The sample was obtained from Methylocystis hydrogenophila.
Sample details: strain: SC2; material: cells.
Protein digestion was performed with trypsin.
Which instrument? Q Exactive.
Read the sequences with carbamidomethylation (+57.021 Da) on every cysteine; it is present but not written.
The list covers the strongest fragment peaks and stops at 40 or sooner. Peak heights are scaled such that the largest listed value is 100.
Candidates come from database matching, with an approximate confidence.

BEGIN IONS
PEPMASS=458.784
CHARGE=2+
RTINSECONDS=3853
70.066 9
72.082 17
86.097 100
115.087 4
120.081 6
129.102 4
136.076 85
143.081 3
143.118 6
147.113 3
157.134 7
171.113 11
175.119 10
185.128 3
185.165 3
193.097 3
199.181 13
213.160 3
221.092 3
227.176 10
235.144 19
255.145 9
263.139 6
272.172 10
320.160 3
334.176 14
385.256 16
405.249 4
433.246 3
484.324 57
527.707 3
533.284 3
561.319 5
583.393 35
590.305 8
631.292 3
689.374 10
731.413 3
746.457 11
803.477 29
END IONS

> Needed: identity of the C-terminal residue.
R, that is, arginine.

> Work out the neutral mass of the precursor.
915.553 Da, calculated as (m/z − 1.00728) × 2.

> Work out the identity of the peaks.
70.066: imm(P) | 72.082: imm(V) | 86.097: imm(L/I) | 136.076: imm(Y) | 143.118: a(2) | 171.113: b(2) | 175.119: y(1) | 185.165: internal VL-CO | 193.097: internal GY-CO | 213.160: internal VL | 221.092: internal GY | 235.144: internal YV-CO | 255.145: y(2)-NH3 | 263.139: internal YV | 272.172: y(2) | 320.160: internal GYV | 334.176: b(3) | 385.256: y(3) | 405.249: a(4) | 433.246: b(4) | 484.324: y(4) | 583.393: y(5) | 746.457: y(6) | 803.477: y(7)

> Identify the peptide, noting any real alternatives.
LGYVVLPR 0.99

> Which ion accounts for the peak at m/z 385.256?
That's y(3) at m/z 385.256, in other words the last 3 residues (LPR), charge 1+.

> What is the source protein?
PLP-dependent aminotransferase family protein (EHO51_03885, A0A3G8M1Y2, Methylocystis rosea), residues 355 to 362 (other genes whose proteins hold it: 1).

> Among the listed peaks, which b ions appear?
b2, b3 and b4.